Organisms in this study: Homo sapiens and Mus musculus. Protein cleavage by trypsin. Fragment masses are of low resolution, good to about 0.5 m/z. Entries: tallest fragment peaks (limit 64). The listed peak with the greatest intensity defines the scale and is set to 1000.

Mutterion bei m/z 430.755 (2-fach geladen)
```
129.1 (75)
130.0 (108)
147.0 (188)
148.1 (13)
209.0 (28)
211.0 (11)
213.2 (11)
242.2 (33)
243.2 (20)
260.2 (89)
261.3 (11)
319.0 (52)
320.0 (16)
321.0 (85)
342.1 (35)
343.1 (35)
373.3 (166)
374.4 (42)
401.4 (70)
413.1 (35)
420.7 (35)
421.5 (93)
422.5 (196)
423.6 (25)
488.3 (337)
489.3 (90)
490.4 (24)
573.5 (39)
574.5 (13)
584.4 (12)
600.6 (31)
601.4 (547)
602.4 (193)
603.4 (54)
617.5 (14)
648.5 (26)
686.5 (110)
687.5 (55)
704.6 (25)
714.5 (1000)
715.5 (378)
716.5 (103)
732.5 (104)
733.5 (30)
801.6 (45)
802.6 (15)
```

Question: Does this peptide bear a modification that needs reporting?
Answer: No, there is none to report.

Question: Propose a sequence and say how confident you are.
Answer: KMLNINK (99%)

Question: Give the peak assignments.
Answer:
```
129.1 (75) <y1-H2O>
130.0 (108) <none>
147.0 (188) <y1>
148.1 (13) <none>
209.0 (28) <none>
211.0 (11) <none>
213.2 (11) <none>
242.2 (33) <b2-H2O>
243.2 (20) <none>
260.2 (89) <b2>
261.3 (11) <none>
319.0 (52) <none>
320.0 (16) <none>
321.0 (85) <none>
342.1 (35) <none>
343.1 (35) <none>
373.3 (166) <b3>
374.4 (42) <none>
401.4 (70) <none>
413.1 (35) <none>
420.7 (35) <none>
421.5 (93) <none>
422.5 (196) <none>
423.6 (25) <none>
488.3 (337) <y4>
489.3 (90) <y4+i>
490.4 (24) <none>
573.5 (39) <none>
574.5 (13) <none>
584.4 (12) <none>
600.6 (31) <none>
601.4 (547) <y5>
602.4 (193) <y5+i>
603.4 (54) <none>
617.5 (14) <none>
648.5 (26) <none>
686.5 (110) <a6>
687.5 (55) <none>
704.6 (25) <none>
714.5 (1000) <b6>
715.5 (378) <b6+i>
716.5 (103) <none>
732.5 (104) <y6>
733.5 (30) <y6+i>
801.6 (45) <none>
802.6 (15) <none>
```

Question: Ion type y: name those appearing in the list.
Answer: y1, y4, y5 and y6.